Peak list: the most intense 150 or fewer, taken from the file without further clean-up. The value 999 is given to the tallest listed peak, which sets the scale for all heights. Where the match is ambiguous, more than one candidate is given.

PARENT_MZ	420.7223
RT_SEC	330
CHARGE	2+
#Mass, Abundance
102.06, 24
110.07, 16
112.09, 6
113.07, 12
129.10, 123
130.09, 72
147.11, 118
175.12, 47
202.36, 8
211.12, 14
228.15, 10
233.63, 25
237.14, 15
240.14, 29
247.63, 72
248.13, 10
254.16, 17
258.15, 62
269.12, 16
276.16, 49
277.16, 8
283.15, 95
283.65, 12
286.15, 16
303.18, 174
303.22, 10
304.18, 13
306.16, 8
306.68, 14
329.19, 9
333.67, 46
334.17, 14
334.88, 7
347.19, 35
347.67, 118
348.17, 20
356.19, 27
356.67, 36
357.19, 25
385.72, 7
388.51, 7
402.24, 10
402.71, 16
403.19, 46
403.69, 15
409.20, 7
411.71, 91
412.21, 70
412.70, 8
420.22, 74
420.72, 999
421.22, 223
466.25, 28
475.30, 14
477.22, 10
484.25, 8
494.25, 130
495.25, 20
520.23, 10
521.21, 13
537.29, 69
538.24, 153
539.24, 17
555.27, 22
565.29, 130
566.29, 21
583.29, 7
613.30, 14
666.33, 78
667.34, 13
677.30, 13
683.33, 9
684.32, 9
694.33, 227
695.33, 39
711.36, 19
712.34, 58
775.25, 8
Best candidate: AREHAEK (99%)
Modifications: none | Chemical formula: C34H57N13O12 | Error: +6.0 ppm | Bond coverage: 5 of 6 | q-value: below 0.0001 | Protein: Formate-dependent phosphoribosylglycinamide formyltransferase (purT, Q6M0Z5) | Position in protein: 374-380 | Organism: Methanococcus maripaludis
What each peak is: 102.06 is E immonium, 110.07 is H immonium, 112.09 is R-NH3 immonium, 129.10 is y1-H2O, 130.09 is y1-NH3, 147.11 is y1, 211.12 is b2-NH3, 228.15 is b2, 247.63 is b4++, 248.13 is b4++ 13C, 258.15 is y2-H2O, 276.16 is y2, 277.16 is y2 13C, 283.15 is b5++, 283.65 is b5++ 13C, 286.15 is internal-RE, 329.19 is a3, 347.19 is y3, 347.67 is b6++, 348.17 is b6++ 13C, 420.72 is parent++, 421.22 is parent++ 13C, 466.25 is a4, 477.22 is b4-NH3, 484.25 is y4, 494.25 is b4, 495.25 is b4 13C, 537.29 is a5, 565.29 is b5, 566.29 is b5 13C, 613.30 is y5, 666.33 is a6, 677.30 is b6-NH3, 694.33 is b6, 695.33 is b6 13C

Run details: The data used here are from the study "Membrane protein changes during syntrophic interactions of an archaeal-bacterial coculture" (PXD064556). Species listed for the study: Nitratidesulfovibrio vulgaris str. Hildenborough and Methanococcus maripaludis S2. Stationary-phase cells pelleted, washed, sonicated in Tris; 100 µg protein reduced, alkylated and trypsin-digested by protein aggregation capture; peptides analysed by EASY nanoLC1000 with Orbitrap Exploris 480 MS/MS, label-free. Recorded for this sample: material: whole cells; medium: CCMA medium, anaerobic, 37 °C; time: stationary phase. Proteolysis: trypsin. Precursors were fragmented using HCD; instrument: Orbitrap Exploris 480.